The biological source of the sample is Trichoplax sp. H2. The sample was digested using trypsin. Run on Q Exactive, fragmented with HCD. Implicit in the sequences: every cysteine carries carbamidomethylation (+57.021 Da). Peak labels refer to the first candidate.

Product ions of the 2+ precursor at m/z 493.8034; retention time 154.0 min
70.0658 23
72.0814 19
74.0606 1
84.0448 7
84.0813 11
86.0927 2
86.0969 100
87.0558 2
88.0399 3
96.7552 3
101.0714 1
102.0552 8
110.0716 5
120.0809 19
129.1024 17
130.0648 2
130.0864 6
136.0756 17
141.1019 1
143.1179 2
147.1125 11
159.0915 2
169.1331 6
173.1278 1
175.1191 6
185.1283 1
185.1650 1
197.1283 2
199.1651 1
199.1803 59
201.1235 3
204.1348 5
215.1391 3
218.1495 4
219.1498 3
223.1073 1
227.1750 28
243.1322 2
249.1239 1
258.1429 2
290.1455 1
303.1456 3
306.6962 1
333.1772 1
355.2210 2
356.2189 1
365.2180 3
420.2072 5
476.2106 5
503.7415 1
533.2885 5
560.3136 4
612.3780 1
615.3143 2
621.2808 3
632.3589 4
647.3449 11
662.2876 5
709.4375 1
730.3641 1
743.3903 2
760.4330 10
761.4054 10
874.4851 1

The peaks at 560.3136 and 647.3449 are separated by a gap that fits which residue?
They sit 87.0313 apart, and that matches serine (S) (residue mass 87.0320).

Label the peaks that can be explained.
y1 +R: 175.1191
y5: 560.3136
y6 +S: 647.3449
y7 +L: 760.4330
b2 +LL: 227.1750
a2: 199.1803
internal LS-CO: 173.1278
internal LS: 201.1235
internal LSG: 258.1429
imm. Q-NH3: 84.0448
imm. L/I: 86.0969
imm. Q: 101.0714

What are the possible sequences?
- LLLSGLQSR, probability 0.95
Looks chimeric with: LLEVLSGEK/2 at m/z 494.29, with y1 147.1125, y3 333.1772, b3 356.2189, y4 420.2072, y5 533.2885, y6 632.3589, y7 761.4054, y8 874.4851